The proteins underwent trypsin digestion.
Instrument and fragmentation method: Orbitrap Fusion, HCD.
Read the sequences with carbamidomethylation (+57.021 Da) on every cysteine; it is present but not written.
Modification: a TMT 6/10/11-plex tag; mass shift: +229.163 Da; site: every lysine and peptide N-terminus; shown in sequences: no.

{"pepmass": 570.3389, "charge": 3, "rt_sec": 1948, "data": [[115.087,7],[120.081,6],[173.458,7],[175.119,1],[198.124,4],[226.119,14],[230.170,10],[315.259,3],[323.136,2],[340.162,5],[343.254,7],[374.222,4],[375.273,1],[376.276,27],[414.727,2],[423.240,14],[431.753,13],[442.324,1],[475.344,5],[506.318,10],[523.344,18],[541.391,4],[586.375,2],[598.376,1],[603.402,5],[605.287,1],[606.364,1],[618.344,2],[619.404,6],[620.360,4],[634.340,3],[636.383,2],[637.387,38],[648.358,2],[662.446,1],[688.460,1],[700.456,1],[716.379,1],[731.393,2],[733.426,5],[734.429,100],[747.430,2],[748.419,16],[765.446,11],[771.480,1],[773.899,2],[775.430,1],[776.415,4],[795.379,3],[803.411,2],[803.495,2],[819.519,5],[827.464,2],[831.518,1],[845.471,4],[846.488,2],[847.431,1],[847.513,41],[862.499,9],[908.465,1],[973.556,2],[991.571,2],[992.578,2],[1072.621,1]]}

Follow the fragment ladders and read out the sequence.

The precursor at m/z 570.3389 with charge 3+ has a neutral mass of 1707.995 Da.

For the y series, read from the C-terminus and start from water plus a proton (19.018):
y1 376.276: +357.258 = K(+229.16)
y2 523.344: +147.068 = F
y3 637.387: +114.043 = N
y4 765.446: +128.059 = Q
y5 862.499: +97.053 = P
Difference between MH+ and the last y ion: 846.50 = residues not identified by this step

b-ion series, N-terminus onward, starting at 1.007 (a proton):
b1 343.254: +342.247 = L/I with the terminal +229.16
b2 506.318: +163.064 = Y
b3 619.404: +113.086 = L/I
b4 734.429: +115.025 = D
b5 847.513: +113.084 = L/I
b7 1072.621: +225.108 = a gap, perhaps P + Q
What remains between the final b ion and the whole peptide (MH+, less water)? 618.37 = residues not identified by this step

So the match is IYLDLPQNFK, and its mass works out to 1707.997 Da. Telling L from I takes more than these masses.

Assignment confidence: confident
Ions assigned: 734.429 (b4) | 847.513 (b5) | 637.387 (y3) | 376.276 (y1) | 523.344 (y2) | 748.419 (y4-NH3) | 226.119 (int PQ) | 423.240 (y5-NH3^2) | 431.753 (y5^2) | 765.446 (y4) | 506.318 (b2) | 230.170 (tag ion) | 862.499 (y5) | 343.254 (b1) | 619.404 (b3) | 120.081 (immonium F) | 819.519 (a5) | 340.162 (int PQN) | 620.360 (y3-NH3) | 845.471 (y5-NH3) | 198.124 (int PQ-CO) | 315.259 (a1) | 1072.621 (b7)